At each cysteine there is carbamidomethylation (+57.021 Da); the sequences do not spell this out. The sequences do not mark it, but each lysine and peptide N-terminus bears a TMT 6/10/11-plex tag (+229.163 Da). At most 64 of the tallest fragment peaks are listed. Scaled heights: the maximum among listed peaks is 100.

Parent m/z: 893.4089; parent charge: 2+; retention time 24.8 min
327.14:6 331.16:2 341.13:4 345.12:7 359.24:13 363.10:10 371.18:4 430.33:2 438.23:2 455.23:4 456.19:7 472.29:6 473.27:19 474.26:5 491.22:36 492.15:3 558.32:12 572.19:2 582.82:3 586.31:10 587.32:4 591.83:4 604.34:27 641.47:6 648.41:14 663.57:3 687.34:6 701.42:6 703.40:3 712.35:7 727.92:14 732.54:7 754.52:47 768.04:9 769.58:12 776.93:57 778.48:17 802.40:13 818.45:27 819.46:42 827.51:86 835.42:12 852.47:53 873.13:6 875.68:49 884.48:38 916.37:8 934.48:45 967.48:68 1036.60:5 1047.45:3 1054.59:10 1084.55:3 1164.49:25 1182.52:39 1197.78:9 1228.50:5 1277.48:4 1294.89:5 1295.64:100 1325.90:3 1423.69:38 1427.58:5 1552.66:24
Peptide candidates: {"EAQT[Phospho]LDSQIQETN": "99%"}
Formula: C67[13C]4H118N18[15N]O32P
Calculated mass: 1784.8032 Da
Mass error: +0.0 ppm
Intensity explained: 66%
Protein: Isoform 5 of Microtubule-associated protein 4 (MAP4, P27816-5)
Location: 797-809
Taxon: Homo sapiens
Observed mass: 1784.803 Da
Ions assigned: {"331.16": "a1", "345.12": "y3-18", "359.24": "b1", "363.10": "y3", "430.33": "b2", "473.27": "y4-18", "491.22": "y4", "492.15": "y4+i", "558.32": "b3", "586.31": "y5-18", "604.34": "y5", "641.47": "b4-98", "754.52": "b5-98", "802.40": "y7-17", "819.46": "y7", "835.42": "b5-17", "852.47": "b5", "884.48": "precursor-18(2+)", "916.37": "y8-18", "934.48": "y8", "967.48": "b6", "1036.60": "b7-18", "1047.45": "y9", "1054.59": "b7", "1084.55": "b8-98", "1164.49": "b8-18", "1182.52": "b8", "1197.78": "b9-98", "1228.50": "y10", "1277.48": "b9-18", "1295.64": "b9", "1325.90": "b10-98", "1423.69": "b10", "1427.58": "y12", "1552.66": "b11"}

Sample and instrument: The analysed material came from Homo sapiens. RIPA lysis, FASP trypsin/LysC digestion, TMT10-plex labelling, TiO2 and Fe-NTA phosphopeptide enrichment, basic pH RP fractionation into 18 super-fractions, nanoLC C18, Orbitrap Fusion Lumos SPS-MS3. Experimental condition: strain: ALL-5 primary acute lymphoblastic leukemia cells; material: cells (G1 phase, elutriated); health: acute lymphoblastic leukemia; medium: Iscove's Modified Dulbecco's Medium with supplements; extract: phosphopeptide enriched (TiO2 and Fe-NTA). The peptides result from digestion with trypsin. MS/MS acquired on Orbitrap Fusion Lumos. MS2 resolution: low (0.5 m/z tolerance).